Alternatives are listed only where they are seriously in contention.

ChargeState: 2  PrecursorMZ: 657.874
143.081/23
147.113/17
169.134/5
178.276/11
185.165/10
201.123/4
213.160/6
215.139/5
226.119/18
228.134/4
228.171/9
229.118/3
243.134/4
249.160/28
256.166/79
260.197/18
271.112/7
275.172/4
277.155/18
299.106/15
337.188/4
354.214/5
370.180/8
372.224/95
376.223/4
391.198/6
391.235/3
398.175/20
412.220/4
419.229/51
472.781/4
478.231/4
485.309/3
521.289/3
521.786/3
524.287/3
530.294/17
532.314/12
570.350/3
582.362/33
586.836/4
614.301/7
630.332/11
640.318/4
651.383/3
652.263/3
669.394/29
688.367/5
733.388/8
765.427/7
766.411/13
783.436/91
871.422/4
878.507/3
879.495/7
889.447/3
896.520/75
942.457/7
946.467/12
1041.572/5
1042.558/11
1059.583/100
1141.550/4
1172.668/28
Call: (+43.01)-VIYINSPLPQK (0.85)
Mods: carbamylation on the N-terminus
Chemical formula: C61H99N15O17
Calculated mass: 1313.7343 Da
Explained intensity: 81%
From protein: Little elongation complex subunit 2 (ICE2, Q659A1)
Taxon: Homo sapiens
Annotation:
143.081/23 [b1]
147.113/17 [y1]
169.134/5 [?]
178.276/11 [?]
185.165/10 [?]
201.123/4 [?]
213.160/6 [?]
215.139/5 [?]
226.119/18 [int PQ]
228.134/4 [int IN]
228.171/9 [a2]
229.118/3 [?]
243.134/4 [?]
249.160/28 [int IY-CO]
256.166/79 [b2]
260.197/18 [?]
271.112/7 [?]
275.172/4 [y2]
277.155/18 [int IY]
299.106/15 [?]
337.188/4 [?]
354.214/5 [y3-H2O]
370.180/8 [?]
372.224/95 [y3]
376.223/4 [?]
391.198/6 [int YIN]
391.235/3 [a3]
398.175/20 [?]
412.220/4 [int INSP]
419.229/51 [b3]
472.781/4 [?]
478.231/4 [int YINS]
485.309/3 [y4]
521.289/3 [y9-H2O 2+]
521.786/3 [y9-NH3 2+]
524.287/3 [?]
530.294/17 [y9 2+]
532.314/12 [b4]
570.350/3 [?]
582.362/33 [y5]
586.836/4 [y10 2+]
614.301/7 [?]
630.332/11 [?]
640.318/4 [?]
651.383/3 [y6-H2O]
652.263/3 [?]
669.394/29 [y6]
688.367/5 [?]
733.388/8 [b6]
765.427/7 [y7-H2O]
766.411/13 [y7-NH3]
783.436/91 [y7]
871.422/4 [?]
878.507/3 [y8-H2O]
879.495/7 [y8-NH3]
889.447/3 [?]
896.520/75 [y8]
942.457/7 [?]
946.467/12 [?]
1041.572/5 [y9-H2O]
1042.558/11 [y9-NH3]
1059.583/100 [y9]
1141.550/4 [?]
1172.668/28 [y10]

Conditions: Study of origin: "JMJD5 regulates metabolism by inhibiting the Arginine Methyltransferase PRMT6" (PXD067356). Species listed for the study: Homo sapiens and Mus musculus. Experimental condition: genotype: JMJD5 catalytically dead mutant. Digestion of the proteins employed trypsin. The fragmentation method was HCD, and the measurements were made on Orbitrap Fusion Lumos.